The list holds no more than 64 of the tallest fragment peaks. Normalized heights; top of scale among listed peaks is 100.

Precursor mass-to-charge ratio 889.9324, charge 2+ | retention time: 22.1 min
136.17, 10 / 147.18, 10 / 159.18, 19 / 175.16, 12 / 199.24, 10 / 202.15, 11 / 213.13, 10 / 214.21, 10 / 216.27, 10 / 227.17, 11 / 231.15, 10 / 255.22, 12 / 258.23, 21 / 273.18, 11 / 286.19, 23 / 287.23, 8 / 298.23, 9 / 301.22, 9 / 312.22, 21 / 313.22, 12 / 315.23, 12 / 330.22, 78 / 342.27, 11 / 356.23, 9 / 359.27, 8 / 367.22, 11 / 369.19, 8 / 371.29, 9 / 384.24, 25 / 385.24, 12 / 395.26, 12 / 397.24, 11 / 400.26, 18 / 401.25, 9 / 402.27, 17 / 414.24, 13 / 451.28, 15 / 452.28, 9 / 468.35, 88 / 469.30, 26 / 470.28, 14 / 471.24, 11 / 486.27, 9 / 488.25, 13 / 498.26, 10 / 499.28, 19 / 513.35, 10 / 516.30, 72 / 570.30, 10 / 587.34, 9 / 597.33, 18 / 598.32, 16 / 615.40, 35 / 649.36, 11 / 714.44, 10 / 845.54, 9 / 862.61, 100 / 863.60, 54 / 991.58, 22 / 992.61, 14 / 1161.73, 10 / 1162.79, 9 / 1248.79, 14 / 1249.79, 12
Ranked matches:
1. GNTEESGIEPPAEPPVR | very strong
Chemical formula: C75H119N21O29
Theoretical neutral mass: 1777.8483 Da
Precursor error: +1.1 ppm
Share of listed intensity explained: 41%
Bond coverage: 10 of 16
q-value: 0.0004
Observed mass: 1777.850 Da
Stretches of unproven order: G1-T3, G7-I8, P10-A12, P15-V16
Fragment annotation:
ion	m/z
y1+	175.16
b3-H2O+	255.22
b3+	273.18
y3+	371.29
b4-H2O+	384.24
b4+	402.27
y4+	468.35
y4+ isotope	469.30
b5-H2O+	513.35
y5+	597.33
y8-NH3+	845.54
y8+	862.61
y8+ isotope	863.60
y9+	991.58
y9+ isotope	992.61
y11+	1161.73
y11+ isotope	1162.79
y12+	1248.79
y12+ isotope	1249.79

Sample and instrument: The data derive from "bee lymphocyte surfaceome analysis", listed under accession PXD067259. The sample was obtained from Apis mellifera. Sample conditions: material: hemocytes; extract: cell-surface tryptic shaving peptides. Digest: trypsin. The mass spectrometer used was Orbitrap Exploris 240, with HCD as the fragmentation method. Low-resolution MS/MS; allow 0.5 m/z on fragment masses.